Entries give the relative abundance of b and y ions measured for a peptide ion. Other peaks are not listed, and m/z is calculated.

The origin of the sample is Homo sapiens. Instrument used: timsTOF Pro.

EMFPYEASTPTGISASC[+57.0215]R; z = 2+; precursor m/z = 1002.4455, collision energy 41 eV
> 261.090; 63 "b2"
> 408.159; 100 "b3"
> 422.182; 57 "y3"
> 493.219; 57 "y4"
> 505.212; 6 "b4"
> 580.251; 57 "y5"
> 668.275; 33 "b5"
> 750.356; 49 "y7"
> 797.317; 51 "b6"
> 851.404; 30 "y8"
> 868.355; 22 "b7"
> 948.457; 74 "y9"
> 955.387; 66 "b8"
> 1049.504; 40 "y10"
> 1056.434; 33 "b9"
> 1136.536; 55 "y11"
> 1207.574; 46 "y12"
> 1336.616; 27 "y13"
> 1499.679; 30 "y14"
> 1596.732; 25 "y15"

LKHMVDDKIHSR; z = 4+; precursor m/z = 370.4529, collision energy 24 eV
> 399.210; 41 "y3"
> 420.208; 58 "b7(2+)"
> 435.725; 56 "y7(2+)"
> 485.259; 100 "y8(2+)"
> 512.294; 73 "y4"
> 619.309; 61 "y10(2+)"
> 640.389; 41 "y5"
> 755.416; 21 "y6"
> 870.443; 53 "y7"

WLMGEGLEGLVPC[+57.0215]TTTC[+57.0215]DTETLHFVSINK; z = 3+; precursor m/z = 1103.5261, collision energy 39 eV
> 461.272; 58 "y4"
> 787.381; 29 "b7"
> 916.423; 34 "b8"
> 1062.490; 68 "y18(2+)"
> 1112.025; 65 "y19(2+)"
> 1185.597; 100 "b11"

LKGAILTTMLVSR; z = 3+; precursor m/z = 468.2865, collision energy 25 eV
> 262.151; 50 "y2"
> 361.219; 73 "y3"
> 370.245; 58 "b4"
> 474.303; 100 "y4"
> 483.329; 23 "b5"
> 605.344; 49 "y5"
> 697.461; 52 "b7"
> 706.392; 38 "y6"
> 798.508; 46 "b8"
> 807.439; 47 "y7"

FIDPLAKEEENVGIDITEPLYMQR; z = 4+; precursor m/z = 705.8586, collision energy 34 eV
> 261.160; 65 "b2"
> 303.178; 69 "y2"
> 376.187; 47 "b3"
> 404.213; 66 "y6(2+)"
> 434.218; 84 "y3"
> 473.239; 55 "b4"
> 519.258; 72 "y8(2+)"
> 586.324; 18 "b5"
> 597.281; 93 "y4"
> 643.817; 57 "b11(2+)"
> 657.361; 57 "b6"
> 693.351; 38 "b12(2+)"
> 710.365; 60 "y5"
> 718.366; 71 "y12(2+)"
> 721.862; 44 "b13(2+)"
> 807.418; 100 "y6"
> 835.917; 62 "b15(2+)"
> 892.459; 81 "b16(2+)"
> 936.461; 78 "y7"
> 942.983; 16 "b17(2+)"
> 1037.508; 89 "y8"
> 1043.541; 47 "b9"
> 1172.583; 18 "b10"
> 1286.626; 37 "b11"